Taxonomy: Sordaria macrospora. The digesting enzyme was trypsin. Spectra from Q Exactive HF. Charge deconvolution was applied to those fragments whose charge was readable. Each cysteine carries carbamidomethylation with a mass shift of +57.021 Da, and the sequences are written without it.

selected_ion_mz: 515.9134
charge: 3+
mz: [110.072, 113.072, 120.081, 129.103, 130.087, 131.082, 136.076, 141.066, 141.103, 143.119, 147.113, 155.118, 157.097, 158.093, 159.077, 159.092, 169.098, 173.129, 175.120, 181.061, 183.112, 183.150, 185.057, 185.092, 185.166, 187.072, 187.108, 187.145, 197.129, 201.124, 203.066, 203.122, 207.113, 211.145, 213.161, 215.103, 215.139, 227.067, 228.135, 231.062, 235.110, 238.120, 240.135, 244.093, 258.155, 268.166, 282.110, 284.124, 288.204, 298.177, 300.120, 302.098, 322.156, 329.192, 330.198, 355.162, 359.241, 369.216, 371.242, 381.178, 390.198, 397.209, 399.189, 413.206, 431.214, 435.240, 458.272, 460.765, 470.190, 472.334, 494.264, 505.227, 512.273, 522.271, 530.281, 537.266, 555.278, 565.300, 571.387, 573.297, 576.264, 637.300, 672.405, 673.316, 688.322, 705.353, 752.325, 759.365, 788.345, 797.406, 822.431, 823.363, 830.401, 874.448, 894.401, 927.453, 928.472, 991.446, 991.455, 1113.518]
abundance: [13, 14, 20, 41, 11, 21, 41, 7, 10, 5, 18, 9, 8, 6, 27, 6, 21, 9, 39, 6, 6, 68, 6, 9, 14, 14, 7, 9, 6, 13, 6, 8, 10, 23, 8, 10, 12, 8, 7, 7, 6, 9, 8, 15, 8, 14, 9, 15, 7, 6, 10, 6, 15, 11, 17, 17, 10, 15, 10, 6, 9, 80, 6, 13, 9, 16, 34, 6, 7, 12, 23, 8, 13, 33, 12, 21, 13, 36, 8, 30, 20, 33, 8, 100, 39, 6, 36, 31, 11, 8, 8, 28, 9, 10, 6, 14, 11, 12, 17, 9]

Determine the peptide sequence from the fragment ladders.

Given a precursor m/z of 515.9134 and a charge of 3+, the neutral mass equals 1544.718 Da.

y ions, from the C-terminus, starting at water plus a proton (19.018):
y1 175.120: +156.102 = R
y2 322.156: +147.036 = M(+15.99)
y3 435.240: +113.084 = L/I
y4 522.271: +87.031 = S
y5 637.300: +115.029 = D
y6 752.325: +115.025 = D
y7 823.363: +71.038 = A
y8 894.401: +71.038 = A
y9 991.455: +97.054 = P
From the last y ion to the whole peptide (MH+): 554.27 = residues left unassigned

We read the b series from the N-terminus, starting from a proton (1.007):
b2 159.077: +158.070 = possibly A + S, or G + T (order not shown)
b4 369.216: +210.139 = possibly L/I + P (order not shown)
b? 555.278: +186.062 = possibly W, or A + D, or E + G (order not shown)

So far the sequence reads {158.070}{210.139}{186.062}PAADDSLM(ox)R, with masses in place of the unread parts. L = Leu or Ile.

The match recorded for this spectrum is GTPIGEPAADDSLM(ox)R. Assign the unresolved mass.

- GT: calculated 158.069, observed 158.070
- PI: calculated 210.137, observed 210.139
- GE: calculated 186.064, observed 186.062
Whole peptide: calculated 1544.714 Da, measured 1544.718.

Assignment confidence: near certain
Peak assignments: {"y1": 175.120, "y2": 322.156, "y3": 435.240, "y4": 522.271, "y5": 637.300, "y6": 752.325, "y7": 823.363, "y8": 894.401, "y9": 991.455, "b2": 159.077, "b4": 369.216, "b6": 555.278, "y1-17": 158.093, "y2-64": 258.155, "y3-64": 371.242, "y4-64": 458.272, "y5-64": 573.297, "y7-64": 759.365, "y8-64": 830.401, "y9-64": 927.453, "y11-64": 1113.518, "b2-18": 141.066, "b3-18": 238.120, "b6-18": 537.266, "b8-18": 705.353, "a2": 131.082, "a3": 228.135, "internal-PAA": 240.135, "internal-PIG": 268.166, "internal-GEP": 284.124, "internal-ADD": 302.098, "internal-GEPA": 355.162, "internal-PIGE": 397.209, "internal-PAADD": 470.190, "internal-PIGEP": 494.264, "internal-PIGEPA": 565.300}